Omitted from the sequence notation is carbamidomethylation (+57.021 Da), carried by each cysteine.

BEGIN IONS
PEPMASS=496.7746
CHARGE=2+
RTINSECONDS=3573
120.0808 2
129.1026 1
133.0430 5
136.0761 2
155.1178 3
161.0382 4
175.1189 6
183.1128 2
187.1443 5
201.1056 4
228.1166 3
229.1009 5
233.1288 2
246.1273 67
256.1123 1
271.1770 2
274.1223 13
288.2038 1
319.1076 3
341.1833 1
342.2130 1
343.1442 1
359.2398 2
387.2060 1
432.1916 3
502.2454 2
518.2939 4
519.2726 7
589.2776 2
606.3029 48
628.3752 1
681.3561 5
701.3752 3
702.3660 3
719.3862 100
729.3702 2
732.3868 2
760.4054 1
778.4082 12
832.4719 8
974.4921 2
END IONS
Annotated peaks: 778.4082 [y6]; 175.1189 [y1]; 187.1443 [a2]; 681.3561 [y5]; 518.2939 [y4]; 136.0761 [imm(Y)]; 760.4054 [y6-18]; 341.1833 [y5^2+]
Matches: {"TIPYTLER": "85%"}
Modified residues: none
Molecular formula: C45H73N11O14
Error: +0.8 ppm
Cleavages seen: 4 of 7
Residues the ladder does not order: T1-I2, T5-E7

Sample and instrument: Conditions of this sample: organism: Cuerna striata; material: spermatostyles (pooled from several males); extract: SDS-PAGE gel slice, in-gel tryptic digest; fraction: gel slice 4. Digestion enzyme: trypsin. The instrument used was Orbitrap Fusion Lumos.